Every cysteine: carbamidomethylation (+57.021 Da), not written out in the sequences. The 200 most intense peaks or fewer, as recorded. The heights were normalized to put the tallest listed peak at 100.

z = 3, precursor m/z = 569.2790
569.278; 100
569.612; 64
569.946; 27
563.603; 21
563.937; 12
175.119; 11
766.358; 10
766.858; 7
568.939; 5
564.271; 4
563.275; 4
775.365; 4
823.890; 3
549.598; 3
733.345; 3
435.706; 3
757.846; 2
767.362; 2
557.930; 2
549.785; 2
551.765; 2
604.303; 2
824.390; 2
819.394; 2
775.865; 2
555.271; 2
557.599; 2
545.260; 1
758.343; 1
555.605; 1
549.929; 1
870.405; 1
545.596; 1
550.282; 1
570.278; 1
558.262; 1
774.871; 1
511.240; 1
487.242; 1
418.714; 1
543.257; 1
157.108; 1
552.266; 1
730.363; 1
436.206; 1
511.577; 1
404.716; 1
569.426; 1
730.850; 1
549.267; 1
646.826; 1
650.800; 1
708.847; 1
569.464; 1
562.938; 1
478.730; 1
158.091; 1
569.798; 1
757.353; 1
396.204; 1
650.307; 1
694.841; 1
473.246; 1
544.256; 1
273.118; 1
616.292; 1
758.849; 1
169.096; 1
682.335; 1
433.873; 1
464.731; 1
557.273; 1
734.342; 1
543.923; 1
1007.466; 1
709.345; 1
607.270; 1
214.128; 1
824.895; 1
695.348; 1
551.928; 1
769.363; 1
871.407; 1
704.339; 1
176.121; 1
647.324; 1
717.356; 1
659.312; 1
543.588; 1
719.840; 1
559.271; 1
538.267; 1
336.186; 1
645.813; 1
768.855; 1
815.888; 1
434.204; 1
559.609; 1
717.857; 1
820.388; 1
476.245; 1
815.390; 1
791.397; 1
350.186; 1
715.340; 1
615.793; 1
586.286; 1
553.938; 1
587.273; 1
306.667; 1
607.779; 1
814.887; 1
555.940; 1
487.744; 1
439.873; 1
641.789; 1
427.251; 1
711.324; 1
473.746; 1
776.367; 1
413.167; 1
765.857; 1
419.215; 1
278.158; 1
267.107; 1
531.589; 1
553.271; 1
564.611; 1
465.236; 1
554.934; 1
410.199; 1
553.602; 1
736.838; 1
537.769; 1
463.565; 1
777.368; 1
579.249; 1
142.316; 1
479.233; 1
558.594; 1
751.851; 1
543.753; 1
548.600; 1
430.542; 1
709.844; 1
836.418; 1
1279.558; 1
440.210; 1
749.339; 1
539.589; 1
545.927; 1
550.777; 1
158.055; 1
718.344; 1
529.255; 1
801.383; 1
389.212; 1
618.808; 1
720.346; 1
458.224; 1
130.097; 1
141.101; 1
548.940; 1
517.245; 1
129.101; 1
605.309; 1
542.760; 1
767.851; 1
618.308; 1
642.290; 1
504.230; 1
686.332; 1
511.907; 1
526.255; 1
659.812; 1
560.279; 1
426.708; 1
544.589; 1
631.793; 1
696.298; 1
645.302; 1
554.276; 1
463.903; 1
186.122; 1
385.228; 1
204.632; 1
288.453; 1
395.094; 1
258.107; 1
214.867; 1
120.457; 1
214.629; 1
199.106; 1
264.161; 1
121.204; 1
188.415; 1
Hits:
* RGGRQGSHHEQSVDR (confidence 0.99)
PTMs: none
Elemental formula: C66H108N30O24
Bonds covered: 14 of 14
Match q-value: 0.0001
Observed mass: 1704.815 Da
Residues whose order the peaks leave open: none
Matched peaks: 175.12 = y1 +R, 389.21 = y3 +VD, 476.25 = y4 +S, 604.30 = y5 +Q, 733.35 = y6 +E, 870.41 = y7 +H, 435.71 = y7++, 1007.47 = y8 +H, 504.23 = y8++, 1279.56 = y11 +QGS, 718.34 = y12++ +R, 479.23 = y12+++, 775.37 = y14++ +GG, 517.25 = y14+++, 214.13 = b2 +RG, 427.25 = b4 +GR, 278.16 = b5++ +Q, 306.67 = b6++ +G, 350.19 = b7++ +S, 836.42 = b8 +H, 418.71 = b8++, 487.24 = b9++ +H, 551.77 = b10++ +E, 615.79 = b11++ +Q, 659.31 = b12++ +S, 708.85 = b13++ +V, 766.36 = b14++ +D, 157.11 = y1-H2O, 158.09 = y1-NH3, 273.12 = y2-NH3, 586.29 = y5-H2O, 587.27 = y5-NH3, 715.34 = y6-H2O, 426.71 = y7-H2O++, 682.34 = b7-NH3, 819.39 = b8-NH3, 410.20 = b8-NH3++, 478.73 = b9-NH3++, 542.76 = b10-H2O++, 543.26 = b10-NH3++, 650.31 = b12-H2O++, 650.80 = b12-NH3++, 757.35 = b14-H2O++, 757.85 = b14-NH3++, 563.28 = parent-H2O+++, 563.60 = parent-NH3+++, 569.28 = parent+++, 258.11 = internal EQ, 267.11 = internal HE, 176.12 = y1 isotope, 419.22 = b8++ isotope, 436.21 = y7++ isotope, 487.74 = b9++ isotope, 543.75 = b10-NH3++ isotope, 552.27 = b10++ isotope, 563.94 = parent-NH3+++ isotope, 564.27 = parent-NH3+++ 2nd isotope, 564.61 = parent-NH3+++ 3rd isotope, 569.61 = parent+++ isotope, 569.95 = parent+++ 2nd isotope, 570.28 = parent+++ 3rd isotope, 605.31 = y5 isotope, 659.81 = b12++ isotope, 709.35 = b13++ isotope, 709.84 = b13++ 2nd isotope, 734.34 = y6 isotope, 758.34 = b14-NH3++ isotope, 758.85 = b14-NH3++ 2nd isotope, 766.86 = b14++ isotope, 767.36 = b14++ 2nd isotope, 775.87 = y14++ isotope, 776.37 = y14++ 2nd isotope, 871.41 = y7 isotope

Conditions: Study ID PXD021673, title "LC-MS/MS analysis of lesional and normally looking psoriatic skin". Sample origin: Homo sapiens. Sample details: material: healthy skin; clinical group: healthy volunteer. For digestion, trypsin was used. Spectra from Q Exactive, fragmentation method HCD.